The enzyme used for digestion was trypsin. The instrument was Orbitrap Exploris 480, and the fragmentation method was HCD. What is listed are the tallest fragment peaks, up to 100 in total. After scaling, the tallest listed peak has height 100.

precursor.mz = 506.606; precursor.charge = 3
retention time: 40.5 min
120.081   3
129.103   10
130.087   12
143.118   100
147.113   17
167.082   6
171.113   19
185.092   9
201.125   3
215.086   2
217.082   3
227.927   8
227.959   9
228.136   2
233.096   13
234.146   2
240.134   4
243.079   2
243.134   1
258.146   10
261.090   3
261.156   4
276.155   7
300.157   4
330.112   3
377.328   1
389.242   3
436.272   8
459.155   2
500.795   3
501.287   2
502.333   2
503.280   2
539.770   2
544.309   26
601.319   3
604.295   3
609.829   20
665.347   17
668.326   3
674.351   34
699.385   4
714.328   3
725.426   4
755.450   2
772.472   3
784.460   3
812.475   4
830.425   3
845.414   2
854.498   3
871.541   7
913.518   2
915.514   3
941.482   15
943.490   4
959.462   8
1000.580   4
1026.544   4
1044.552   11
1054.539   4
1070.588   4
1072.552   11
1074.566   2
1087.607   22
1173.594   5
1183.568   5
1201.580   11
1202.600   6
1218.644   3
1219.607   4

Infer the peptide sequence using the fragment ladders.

Neutral mass 1516.796 Da (precursor m/z 506.606, 3+).

The y ions, taken from the C-terminus, build up from water plus a proton (19.018):
y1 147.113: +128.095 = K
y2 276.155: +129.042 = E
y3 389.242: +113.087 = L/I
y4 503.280: +114.038 = N
y6 772.472: +269.192 = a gap that could be L/I + R
y7 871.541: +99.069 = V
y8 1000.580: +129.039 = E
y9 1087.607: +87.027 = S
y10 1218.644: +131.037 = M
Difference between MH+ and the last y ion: 299.16 = a gap that could be L/I + W

b ions in order from the N-terminus, measured from a proton (1.007):
b2 171.113: +170.106 = a gap that could be A + V, or G + L/I
b3 300.157: +129.044 = E

Together the steps give {170.106}EMSEV{269.192}NLEK, with each open stretch written as its mass. L stands for leucine or isoleucine, which have the same mass.

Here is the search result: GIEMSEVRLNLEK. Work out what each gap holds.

170.106 Da is GI, whose residues add up to 170.106.
269.192 Da is RL, whose residues add up to 269.185.
Whole peptide: calculated 1516.792 Da, measured 1516.796.

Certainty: very strong
Assignments: 129.103 y(1)-18, 130.087 y(1)-17, 143.118 a(2), 147.113 y(1), 171.113 b(2), 217.082 int. SE, 228.136 int. LN, 233.096 int. EM-28, 243.079 int. EM-18, 243.134 int. IE, 258.146 y(2)-18, 261.090 int. EM, 276.155 y(2), 300.157 b(3), 389.242 y(3), 436.272 y(7)(2+), 500.795 y(8)(2+), 503.280 y(4), 544.309 y(9)(2+), 601.319 y(10)-17(2+), 609.829 y(10)(2+), 665.347 y(11)-18(2+), 674.351 y(11)(2+), 755.450 y(6)-17, 772.472 y(6), 854.498 y(7)-17, 871.541 y(7), 1000.580 y(8), 1070.588 y(9)-17, 1087.607 y(9), 1218.644 y(10)